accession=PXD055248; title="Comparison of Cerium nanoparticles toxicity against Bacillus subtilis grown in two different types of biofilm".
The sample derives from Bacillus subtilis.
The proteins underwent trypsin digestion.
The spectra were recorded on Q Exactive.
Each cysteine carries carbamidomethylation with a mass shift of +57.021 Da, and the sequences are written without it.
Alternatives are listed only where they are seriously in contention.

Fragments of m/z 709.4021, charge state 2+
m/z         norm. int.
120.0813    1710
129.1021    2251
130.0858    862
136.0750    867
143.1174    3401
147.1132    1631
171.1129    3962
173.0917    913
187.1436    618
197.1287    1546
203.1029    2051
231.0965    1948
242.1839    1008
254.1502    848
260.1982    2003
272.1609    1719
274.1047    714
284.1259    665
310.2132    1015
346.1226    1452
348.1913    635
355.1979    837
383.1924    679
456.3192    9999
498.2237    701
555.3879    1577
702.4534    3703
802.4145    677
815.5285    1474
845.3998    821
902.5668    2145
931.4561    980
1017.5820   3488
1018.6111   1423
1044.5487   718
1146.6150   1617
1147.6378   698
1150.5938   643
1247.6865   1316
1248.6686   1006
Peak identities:
147.1132	y1
260.1982	y2
456.3192	y4
555.3879	y5
702.4534	y6
815.5285	y7
902.5668	y8
1017.5820	y9
1247.6865	y11
171.1129	b2
272.1609	b3
129.1021	y1-H2O
130.0858	y1-NH3
254.1502	b3-H2O
383.1924	b4-H2O
498.2237	b5-H2O
845.3998	b8-H2O
143.1174	a2
173.0917	int AT
197.1287	int VP
203.1029	int TE-CO
231.0965	int TE
310.2132	int PVI
346.1226	int TED
348.1913	int SLF
120.0813	imm. F
Top candidate: VATEDSLFVPVIK (very high, 99%)
Modified residues: none | Elemental formula: C66H108N14O20 | Cleavages seen: 10 of 12 | Taxon: Bacillus subtilis | Neutral mass: 1416.790 Da | Order taken from the database: V1-A2, P10-V11